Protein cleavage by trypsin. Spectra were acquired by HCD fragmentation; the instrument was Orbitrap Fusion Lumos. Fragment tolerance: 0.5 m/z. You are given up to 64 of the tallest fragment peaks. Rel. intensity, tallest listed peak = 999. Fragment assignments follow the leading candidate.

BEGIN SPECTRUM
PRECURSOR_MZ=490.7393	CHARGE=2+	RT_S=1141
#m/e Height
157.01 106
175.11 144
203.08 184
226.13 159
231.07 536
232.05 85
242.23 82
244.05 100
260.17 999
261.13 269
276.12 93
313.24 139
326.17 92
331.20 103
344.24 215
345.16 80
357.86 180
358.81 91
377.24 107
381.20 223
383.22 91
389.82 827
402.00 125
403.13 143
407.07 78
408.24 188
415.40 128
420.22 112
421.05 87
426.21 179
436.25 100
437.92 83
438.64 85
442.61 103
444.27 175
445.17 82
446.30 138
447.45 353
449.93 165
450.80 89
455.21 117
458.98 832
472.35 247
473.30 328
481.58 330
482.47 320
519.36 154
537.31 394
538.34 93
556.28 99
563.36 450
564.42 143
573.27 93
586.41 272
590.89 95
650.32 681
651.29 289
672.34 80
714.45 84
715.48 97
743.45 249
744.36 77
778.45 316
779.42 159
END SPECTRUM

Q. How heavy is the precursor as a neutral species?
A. 979.464 Da, calculated as (m/z − 1.00728) × 2.

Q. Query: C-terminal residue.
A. The residue is lysine (K).

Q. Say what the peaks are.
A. y(2) = 261.13; y(3) = 408.24; y(4) = 537.31; y(5) = 650.32; y(6) = 778.45; y(6)(2+) = 389.82; y(7)(2+) = 447.45; b(2) = 203.08; b(3) = 331.20; b(4) = 444.27; b(5) = 573.27; b(3)-H2O = 313.24; b(4)-H2O = 426.21; b(5)-NH3 = 556.28; a(2) = 175.11; prec-H2O(2+) = 481.58; y(4) M+1 = 538.34; y(5) M+1 = 651.29; y(6) M+1 = 779.42

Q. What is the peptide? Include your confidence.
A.
1. SDKLEM[Oxidation]NK, 99%

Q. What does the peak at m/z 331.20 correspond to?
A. What appears at m/z 331.20 is b(3), namely the first 3 residues (SDK), charge 1+.

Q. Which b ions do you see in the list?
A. b2, b3, b4 and b5.